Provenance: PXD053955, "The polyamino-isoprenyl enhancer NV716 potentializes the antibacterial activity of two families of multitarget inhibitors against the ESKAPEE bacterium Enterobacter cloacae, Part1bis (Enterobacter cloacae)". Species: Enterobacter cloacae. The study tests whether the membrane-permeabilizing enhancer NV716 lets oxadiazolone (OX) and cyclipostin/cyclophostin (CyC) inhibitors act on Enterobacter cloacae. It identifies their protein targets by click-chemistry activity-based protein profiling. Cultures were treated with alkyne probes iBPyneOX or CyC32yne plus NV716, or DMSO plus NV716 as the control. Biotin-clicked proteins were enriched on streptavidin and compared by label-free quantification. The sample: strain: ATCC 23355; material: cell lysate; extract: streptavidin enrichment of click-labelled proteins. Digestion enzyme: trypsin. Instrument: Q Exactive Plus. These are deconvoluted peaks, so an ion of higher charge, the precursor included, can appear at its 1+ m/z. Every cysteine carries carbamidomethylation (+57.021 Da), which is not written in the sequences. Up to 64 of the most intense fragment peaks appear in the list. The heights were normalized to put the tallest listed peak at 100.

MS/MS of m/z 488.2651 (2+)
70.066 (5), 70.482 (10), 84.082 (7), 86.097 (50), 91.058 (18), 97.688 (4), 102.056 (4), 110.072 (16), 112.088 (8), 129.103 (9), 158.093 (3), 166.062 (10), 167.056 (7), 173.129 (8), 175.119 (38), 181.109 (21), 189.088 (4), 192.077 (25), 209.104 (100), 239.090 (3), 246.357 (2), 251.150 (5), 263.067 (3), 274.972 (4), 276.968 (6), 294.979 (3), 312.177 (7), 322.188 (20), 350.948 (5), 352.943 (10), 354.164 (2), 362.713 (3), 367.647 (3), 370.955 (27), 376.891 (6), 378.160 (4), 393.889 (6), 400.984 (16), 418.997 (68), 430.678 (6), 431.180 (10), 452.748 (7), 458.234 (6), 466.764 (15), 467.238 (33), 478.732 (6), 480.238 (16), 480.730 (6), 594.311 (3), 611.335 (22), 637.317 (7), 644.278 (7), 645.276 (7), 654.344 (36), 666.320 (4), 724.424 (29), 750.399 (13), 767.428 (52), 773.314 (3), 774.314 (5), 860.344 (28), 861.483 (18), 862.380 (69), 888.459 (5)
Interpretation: AHLGNK[Carbamyl]HR
Posterior probability: 90%
Alternatives: none close
Formula: C40H66N18O11 | Calculated mass: 974.5158 Da | Precursor mass error: -0.2 ppm | Matched intensity: 39% | Bonds covered: 5 of 7 | Measured neutral mass: 974.516 Da | Order not shown by the fragments: G4-K6
Peaks accounted for: immonium L/I = 86.10; immonium H = 110.07; immonium R-NH3 = 112.09; y1-NH3 = 158.09; y1 = 175.12; a2 = 181.11; b2 = 209.10; y2 = 312.18; b3 = 322.19; y7 2+ = 452.75; y5-NH3 = 637.32; y5 = 654.34; y6-NH3 = 750.40; y6 = 767.43